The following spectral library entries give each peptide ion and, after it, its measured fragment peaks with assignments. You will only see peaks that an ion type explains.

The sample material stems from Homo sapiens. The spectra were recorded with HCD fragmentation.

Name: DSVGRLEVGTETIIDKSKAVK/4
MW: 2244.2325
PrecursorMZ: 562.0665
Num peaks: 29
102.055 14 imm. E
129.103 100 y1-H2O
130.087 7 y1-NH3
147.113 20 y1
159.113 10 y3^2
175.072 77 a2
200.140 6 int(KA)
203.067 37 b2
231.099 10 int(TE)
244.131 7 int(DK)
284.126 16 b3-H2O
330.726 7 y6^2
444.782 18 y8^2
501.324 10 y9^2
532.346 7 y5
551.846 18 y10^2
616.370 13 y11^2
648.710 92 y18^3
660.433 8 y6
681.733 64 y19^3
686.399 15 y13-H2O^2
695.405 33 y13^2
740.369 7 b7-NH3
744.935 14 y14^2
757.386 29 b7
775.473 35 y7
888.557 42 y8
1001.643 11 y9
1102.703 8 y10
ID confidence: high, 99%

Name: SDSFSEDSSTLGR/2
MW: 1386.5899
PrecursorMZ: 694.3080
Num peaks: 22
120.081 13 imm. F
175.072 4 a2
175.121 3 y1
203.068 23 b2
207.114 23 int(SF-CO)
232.142 12 y2
235.109 15 int(SF)
272.089 19 b3-H2O
290.100 24 b3
345.226 4 y3
419.155 5 b4-H2O
446.276 9 y4
533.307 8 y5
584.271 3 y11-H2O^2
620.341 34 y6
735.367 38 y7
846.397 4 y8-H2O
864.406 33 y8
933.437 9 y9-H2O
951.443 100 y9
1098.513 17 y10
1185.542 8 y11
ID confidence: high, 99%

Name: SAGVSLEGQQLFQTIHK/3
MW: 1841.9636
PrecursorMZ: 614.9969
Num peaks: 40
120.081 35 imm. F
129.102 91 y1-H2O
130.086 17 y1-NH3
131.081 100 a2
147.113 32 y1
157.097 11 int(GV)
159.076 58 b2
173.128 60 int(SL-CO)
186.087 17 int(GQ)
201.123 38 int(SL)
215.139 12 int(TI)
216.098 85 b3
226.118 12 int(GVS-H2O)
228.134 9 int(AGV)
243.134 13 int(LE)
244.129 22 int(GVS)
251.150 9 int(IH)
266.161 24 y2-H2O
284.172 62 y2
287.171 38 a4
297.119 23 int(EGQ-H2O)
297.155 10 b4-H2O
312.155 10 int(SLE-H2O)
314.146 12 int(GQQ)
315.130 9 int(EGQ)
315.166 15 b4
330.166 15 int(SLE)
397.256 15 y3
498.303 30 y4
600.332 9 y10^2
608.351 8 y5-H2O
609.336 11 y5-NH3
626.361 26 y5
773.430 66 y6
886.514 38 y7
997.546 17 y8-NH3
1014.574 21 y8
1182.631 8 y10-NH3
1199.653 31 y10
1328.694 16 y11
ID confidence: high, 99%

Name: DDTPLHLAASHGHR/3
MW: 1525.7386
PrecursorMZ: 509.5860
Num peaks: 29
110.071 73 imm. H
112.087 11 imm. R-NH3
159.076 13 int(AS)
175.119 46 y1
203.066 59 a2
223.155 31 int(LH-CO)
231.061 66 b2
251.150 45 int(LH)
253.632 17 y4^2
312.178 12 y2
332.108 10 b3
332.667 10 y6^2
348.202 35 int(PLH)
368.186 10 y7^2
369.199 56 y3
399.219 17 y11^3
424.728 28 y8^2
493.257 70 y9^2
506.256 20 y4
532.324 7 int(PLHLA)
549.797 16 y10^2
593.288 22 y5
598.322 21 y11^2
664.325 42 y6
679.308 8 b6
735.364 100 y7
792.382 17 b7
848.448 77 y8
985.501 12 y9
ID confidence: high, 99%

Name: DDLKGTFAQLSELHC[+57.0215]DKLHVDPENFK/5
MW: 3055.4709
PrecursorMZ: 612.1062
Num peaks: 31
120.081 87 imm. F
129.102 71 y1-H2O
130.086 20 y1-NH3
147.113 25 y1
199.072 11 int(SE-H2O)
200.103 14 int(AQ)
203.066 15 a2
217.082 14 int(SE)
231.061 13 b2
242.187 9 int(LK)
251.150 16 int(LH)
294.181 22 y2
312.155 11 int(VDP)
341.145 17 int(PEN)
408.223 13 y3
434.237 10 int(KGTF)
493.240 31 y8^2
546.928 20 y13^3
584.624 13 y14^3
617.290 9 y5-NH3
630.309 43 b6
634.319 100 y5
656.648 44 y16^3
694.341 26 y17^3
749.340 26 y6
751.357 15 y12^2
759.363 15 b7-H2O
777.377 46 b7
819.885 27 y13^2
848.413 37 b8
984.466 23 y16^2
ID confidence: high, 99%